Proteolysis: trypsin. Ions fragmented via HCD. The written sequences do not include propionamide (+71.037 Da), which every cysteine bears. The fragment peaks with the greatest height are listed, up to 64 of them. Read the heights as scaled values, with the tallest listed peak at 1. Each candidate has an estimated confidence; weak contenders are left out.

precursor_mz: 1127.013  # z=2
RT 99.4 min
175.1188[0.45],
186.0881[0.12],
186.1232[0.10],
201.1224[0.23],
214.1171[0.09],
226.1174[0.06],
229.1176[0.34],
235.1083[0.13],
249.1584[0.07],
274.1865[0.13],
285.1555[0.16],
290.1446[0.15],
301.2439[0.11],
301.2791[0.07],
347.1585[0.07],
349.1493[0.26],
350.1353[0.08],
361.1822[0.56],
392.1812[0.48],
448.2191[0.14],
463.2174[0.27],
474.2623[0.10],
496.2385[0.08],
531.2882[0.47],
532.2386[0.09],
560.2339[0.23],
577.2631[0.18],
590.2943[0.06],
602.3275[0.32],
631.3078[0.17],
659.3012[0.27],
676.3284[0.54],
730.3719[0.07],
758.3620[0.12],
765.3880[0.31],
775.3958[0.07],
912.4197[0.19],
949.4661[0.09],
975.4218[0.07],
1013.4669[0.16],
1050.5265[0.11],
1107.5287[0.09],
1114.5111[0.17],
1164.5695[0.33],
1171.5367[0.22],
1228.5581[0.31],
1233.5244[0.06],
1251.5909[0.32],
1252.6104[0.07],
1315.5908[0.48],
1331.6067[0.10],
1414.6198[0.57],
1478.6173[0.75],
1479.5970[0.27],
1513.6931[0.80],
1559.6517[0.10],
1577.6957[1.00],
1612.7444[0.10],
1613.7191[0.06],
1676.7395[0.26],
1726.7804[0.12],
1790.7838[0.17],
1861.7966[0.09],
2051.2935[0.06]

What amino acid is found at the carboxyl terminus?
The residue is arginine (R).

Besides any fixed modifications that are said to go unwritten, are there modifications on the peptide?
Yes (dioxidation on M8 and oxidation on M14).

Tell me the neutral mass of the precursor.
2252.011 Da [(m/z − 1.00728) × 2].

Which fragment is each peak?
175.1188 (y1) | 290.1446 (y2) | 361.1822 (y3) | 474.2623 (y4) | 531.2882 (y5) | 602.3275 (y6) | 765.3880 (y7) | 912.4197 (y8) | 1013.4669 (y9) | 1114.5111 (y10) | 1171.5367 (y11) | 1228.5581 (y12) | 1315.5908 (y13) | 1478.6173 (y14) | 1577.6957 (y15) | 1676.7395 (y16) | 1790.7838 (y17) | 229.1176 (b2) | 392.1812 (b3) | 463.2174 (b4) | 577.2631 (b5) | 676.3284 (b6) | 775.3958 (b7) | 949.4661 (y9-CH4SO) | 1251.5909 (y13-CH4SO) | 1414.6198 (y14-CH4SO) | 1513.6931 (y15-CH4SO) | 560.2339 (b5-NH3) | 659.3012 (b6-NH3) | 758.3620 (b7-NH3) | 201.1224 (a2) | 186.0881 (internal AN) | 186.1232 (internal NV-CO) | 214.1171 (internal NV) | 235.1083 (internal YA) | 285.1555 (internal ANV) | 349.1493 (internal YAN) | 350.1353 (internal VM[Dioxidation]S) | 448.2191 (internal YANV)

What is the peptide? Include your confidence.
DLYANVVM[Dioxidation]SGGTTM[Oxidation]YAGIADR - 0.90

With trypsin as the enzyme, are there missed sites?
The peptide contains none.

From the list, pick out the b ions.
b2, b3, b4, b5, b6 and b7.

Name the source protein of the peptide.
Actin (PANT1444_LOCUS18605, A0A6T7U5C1, Phaeocystis antarctica), residues 293 to 313.

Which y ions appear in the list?
y1, y2, y3, y4, y5, y6, y7, y8, y9, y10, y11, y12, y13, y14, y15, y16 and y17.